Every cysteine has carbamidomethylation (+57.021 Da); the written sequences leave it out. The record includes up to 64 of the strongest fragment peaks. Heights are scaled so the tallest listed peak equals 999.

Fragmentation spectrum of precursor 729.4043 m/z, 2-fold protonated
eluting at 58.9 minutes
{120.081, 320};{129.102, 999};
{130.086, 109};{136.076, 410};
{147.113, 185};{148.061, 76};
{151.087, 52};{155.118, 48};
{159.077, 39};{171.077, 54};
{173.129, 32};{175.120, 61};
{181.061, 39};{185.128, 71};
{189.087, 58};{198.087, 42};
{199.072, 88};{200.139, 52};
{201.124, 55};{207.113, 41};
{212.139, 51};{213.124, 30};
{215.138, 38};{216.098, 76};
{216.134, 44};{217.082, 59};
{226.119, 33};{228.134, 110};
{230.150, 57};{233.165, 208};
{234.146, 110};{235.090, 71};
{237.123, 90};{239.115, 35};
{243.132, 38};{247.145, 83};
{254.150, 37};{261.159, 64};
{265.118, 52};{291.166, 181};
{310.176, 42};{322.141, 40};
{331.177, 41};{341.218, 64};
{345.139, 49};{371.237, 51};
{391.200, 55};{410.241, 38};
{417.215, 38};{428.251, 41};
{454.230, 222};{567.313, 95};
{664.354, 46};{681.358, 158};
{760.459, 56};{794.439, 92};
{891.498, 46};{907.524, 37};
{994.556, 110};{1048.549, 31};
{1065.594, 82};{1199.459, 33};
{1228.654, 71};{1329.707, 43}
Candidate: KTYASLINLYGSK, probability 0.99
Mods: none
Chemical formula: C67H108N16O20
Cleavages seen: 12 of 12
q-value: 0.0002
Precursor neutral mass: 1456.794 Da
Residues the ladder does not order: none
Fragment annotation:
m/z 129.102: y1-H2O
m/z 130.086: y1-NH3
m/z 136.076: Y immonium
m/z 147.113: y1
m/z 212.139: b2-H2O
m/z 213.124: b2-NH3
m/z 216.134: y2-H2O
m/z 230.150: b2
m/z 234.146: y2
m/z 291.166: y3
m/z 322.141: YAS internal
m/z 341.218: LIN internal
m/z 391.200: NLY internal
m/z 428.251: SLIN internal
m/z 454.230: y4
m/z 567.313: y5
m/z 681.358: y6
m/z 794.439: y7
m/z 891.498: b8
m/z 907.524: y8
m/z 994.556: y9
m/z 1065.594: y10
m/z 1228.654: y11
m/z 1329.707: y12

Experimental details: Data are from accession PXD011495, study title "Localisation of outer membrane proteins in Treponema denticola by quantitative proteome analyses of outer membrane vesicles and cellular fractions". In terms of species, the sample is from Treponema denticola ATCC 35405. Sample conditions: strain: ATCC 35405. The proteins were cleaved with trypsin. Instrument used: Q Exactive.